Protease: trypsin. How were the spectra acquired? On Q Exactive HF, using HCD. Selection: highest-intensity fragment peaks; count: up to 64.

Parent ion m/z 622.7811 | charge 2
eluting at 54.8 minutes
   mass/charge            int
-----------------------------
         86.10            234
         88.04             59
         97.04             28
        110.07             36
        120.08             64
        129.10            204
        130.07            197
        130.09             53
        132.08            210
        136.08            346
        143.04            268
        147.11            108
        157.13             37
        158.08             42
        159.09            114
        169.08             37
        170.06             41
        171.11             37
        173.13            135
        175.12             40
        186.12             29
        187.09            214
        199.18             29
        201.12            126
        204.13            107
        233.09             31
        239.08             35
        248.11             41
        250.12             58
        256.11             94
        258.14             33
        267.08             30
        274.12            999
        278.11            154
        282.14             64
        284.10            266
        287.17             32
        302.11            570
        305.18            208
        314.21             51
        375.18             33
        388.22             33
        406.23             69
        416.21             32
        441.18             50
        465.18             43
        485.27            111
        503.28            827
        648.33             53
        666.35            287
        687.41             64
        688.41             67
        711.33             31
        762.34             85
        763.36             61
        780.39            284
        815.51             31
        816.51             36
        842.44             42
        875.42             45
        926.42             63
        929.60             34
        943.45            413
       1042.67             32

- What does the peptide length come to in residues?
  10 residues.

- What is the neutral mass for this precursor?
  First m/z − 1.00728, then × 2: 1243.548 Da.

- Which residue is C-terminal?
  Lysine [K].

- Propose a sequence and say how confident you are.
  DWYNYPTTGK (99%)

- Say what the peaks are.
  a1 (88.04) | y1-H2O (129.10) | y1-NH3 (130.09) | Imm-Y (136.08) | y1 (147.11) | Imm-W (159.09) | y2-H2O (186.12) | y2 (204.13) | int. YN-CO (250.12) | a2 (274.12) | int. YN (278.11) | b2-H2O (284.10) | y3-H2O (287.17) | b2 (302.11) | y3 (305.18) | y4-H2O (388.22) | y4 (406.23) | int. YNY (441.18) | b3 (465.18) | y5-H2O (485.27) | y5 (503.28) | y6-H2O (648.33) | y6 (666.35) | y7-NH3 (763.36) | y7 (780.39) | y8-NH3 (926.42) | y8 (943.45)

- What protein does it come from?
  Putative outer membrane protein (PBR_0630, D8DZM3), residues 678 to 687.

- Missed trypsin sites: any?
  No, none.

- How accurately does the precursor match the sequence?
  The calculated m/z equals 622.7828; accordingly, the error equals -2.7 ppm.